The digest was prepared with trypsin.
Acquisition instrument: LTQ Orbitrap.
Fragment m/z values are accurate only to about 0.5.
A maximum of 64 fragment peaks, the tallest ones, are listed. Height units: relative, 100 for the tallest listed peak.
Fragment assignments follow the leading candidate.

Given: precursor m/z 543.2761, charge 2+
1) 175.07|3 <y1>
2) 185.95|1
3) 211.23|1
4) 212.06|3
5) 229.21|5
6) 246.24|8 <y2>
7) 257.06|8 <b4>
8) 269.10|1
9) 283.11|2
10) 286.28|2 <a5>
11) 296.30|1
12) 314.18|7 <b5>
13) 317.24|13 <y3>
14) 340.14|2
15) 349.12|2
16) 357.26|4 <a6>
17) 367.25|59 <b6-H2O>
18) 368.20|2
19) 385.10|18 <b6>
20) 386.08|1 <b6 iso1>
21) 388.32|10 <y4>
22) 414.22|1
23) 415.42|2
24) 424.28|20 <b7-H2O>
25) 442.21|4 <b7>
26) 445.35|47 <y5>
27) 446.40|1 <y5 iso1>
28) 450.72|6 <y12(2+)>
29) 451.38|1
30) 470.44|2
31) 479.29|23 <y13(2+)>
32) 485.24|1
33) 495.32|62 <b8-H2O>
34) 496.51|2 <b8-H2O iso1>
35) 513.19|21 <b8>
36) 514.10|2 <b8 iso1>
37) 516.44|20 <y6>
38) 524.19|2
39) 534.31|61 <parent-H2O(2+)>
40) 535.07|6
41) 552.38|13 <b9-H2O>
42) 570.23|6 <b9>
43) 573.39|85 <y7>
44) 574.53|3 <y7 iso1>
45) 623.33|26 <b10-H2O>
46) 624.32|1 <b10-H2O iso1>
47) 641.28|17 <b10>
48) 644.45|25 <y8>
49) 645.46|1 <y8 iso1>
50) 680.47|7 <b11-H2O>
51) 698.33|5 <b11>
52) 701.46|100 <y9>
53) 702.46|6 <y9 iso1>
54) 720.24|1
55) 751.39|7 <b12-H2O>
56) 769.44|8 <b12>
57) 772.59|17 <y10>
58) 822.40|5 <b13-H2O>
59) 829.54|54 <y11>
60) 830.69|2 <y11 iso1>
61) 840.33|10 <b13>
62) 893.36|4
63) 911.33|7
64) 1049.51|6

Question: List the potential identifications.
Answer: GAGAGAGAGAGAAAR
Conf.: near certain, 99%
Other possibilities: none

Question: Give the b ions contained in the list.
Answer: b4, b5, b6, b7, b8, b9, b10, b11, b12 and b13.